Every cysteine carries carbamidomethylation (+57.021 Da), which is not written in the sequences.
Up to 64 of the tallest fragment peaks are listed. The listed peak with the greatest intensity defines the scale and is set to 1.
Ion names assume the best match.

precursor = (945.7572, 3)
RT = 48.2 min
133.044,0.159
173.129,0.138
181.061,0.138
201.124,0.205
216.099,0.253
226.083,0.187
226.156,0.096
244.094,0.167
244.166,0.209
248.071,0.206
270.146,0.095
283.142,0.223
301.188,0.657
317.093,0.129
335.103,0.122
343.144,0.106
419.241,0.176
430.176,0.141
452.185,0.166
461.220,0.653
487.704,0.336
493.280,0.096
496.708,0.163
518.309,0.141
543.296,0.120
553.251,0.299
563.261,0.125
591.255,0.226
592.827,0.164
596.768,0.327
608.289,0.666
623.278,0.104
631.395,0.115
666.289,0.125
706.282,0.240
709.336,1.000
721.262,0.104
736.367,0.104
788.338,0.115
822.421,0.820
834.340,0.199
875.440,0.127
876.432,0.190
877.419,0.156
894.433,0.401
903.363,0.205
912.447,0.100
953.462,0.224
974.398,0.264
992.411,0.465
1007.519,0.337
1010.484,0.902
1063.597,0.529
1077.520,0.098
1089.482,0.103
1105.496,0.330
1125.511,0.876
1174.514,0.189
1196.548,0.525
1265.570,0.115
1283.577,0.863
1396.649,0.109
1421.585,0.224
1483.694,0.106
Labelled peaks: 133.044 is immonium C(cam) | 173.129 is int(LS-CO) | 201.124 is int(LS) | 216.099 is int(QS) | 226.156 is y2-H2O | 244.094 is int(DQ) | 244.166 is y2 | 248.071 is int(SC) | 301.188 is y3 | 317.093 is int(SCS-H2O) | 335.103 is int(SCS) | 461.220 is y4 | 493.280 is b5-H3PO4 | 563.261 is y10(2+) | 591.255 is b5 | 608.289 is y5 | 706.282 is b6 | 709.336 is y6 | 721.262 is int(PS(+79.97)NVDQ) | 736.367 is b7-H3PO4 | 822.421 is y7 | 834.340 is b7 | 894.433 is b9-H3PO4 | 903.363 is b8-H2O | 953.462 is y8 | 974.398 is b9-H2O | 992.411 is b9 | 1007.519 is b10-H3PO4 | 1010.484 is y9 | 1105.496 is b10 | 1125.511 is y10 | 1174.514 is b11-H2O | 1196.548 is y11 | 1265.570 is y12-H2O | 1283.577 is y12 | 1421.585 is b13-H2O | 1483.694 is y14
ID: LPS(+79.97)NVDQSALSCSLSADGMLTFCGPK
Confidence in the match: good
Chemical formula: C115H188N31O44PS3; Matched intensity: 73%; Taxon: Homo sapiens; Observed mass: 2834.250 Da

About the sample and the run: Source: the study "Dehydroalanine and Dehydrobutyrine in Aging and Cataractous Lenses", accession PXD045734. Organism(s): Homo sapiens. Sample conditions: material: lens fiber cells; extract: urea-insoluble fraction; lens region: outer nucleus. The sample was digested using trypsin. Spectra from Q Exactive, fragmentation method HCD.